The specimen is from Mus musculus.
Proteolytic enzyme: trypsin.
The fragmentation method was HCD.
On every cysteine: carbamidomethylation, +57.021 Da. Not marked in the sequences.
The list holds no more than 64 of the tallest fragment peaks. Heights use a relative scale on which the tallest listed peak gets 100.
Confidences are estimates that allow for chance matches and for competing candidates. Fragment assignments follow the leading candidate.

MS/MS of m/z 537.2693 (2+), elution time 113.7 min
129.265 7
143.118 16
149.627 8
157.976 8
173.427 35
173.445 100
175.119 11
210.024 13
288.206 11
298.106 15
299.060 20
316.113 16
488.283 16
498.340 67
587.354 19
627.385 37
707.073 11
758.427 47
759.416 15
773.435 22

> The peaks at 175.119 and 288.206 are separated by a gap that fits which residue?
They sit 113.087 apart, and that matches leucine or isoleucine (L/I) (residue mass 113.084).

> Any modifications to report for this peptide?
Yes, the following: acetylation on the N-terminus.

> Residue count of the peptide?
9 residues long.

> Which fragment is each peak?
y4 (498.340), y6 (758.427), y5 (627.385), b3 (316.113), b3-18 (298.106), y2 (288.206), y1 (175.119)

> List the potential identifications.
{"(ac)-GSEMEPLLR": "confident"}

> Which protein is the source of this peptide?
Tetratricopeptide repeat protein 8 (Ttc8, Q8VD72), residues 2 to 10.

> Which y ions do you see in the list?
y1, y2, y4, y5 and y6.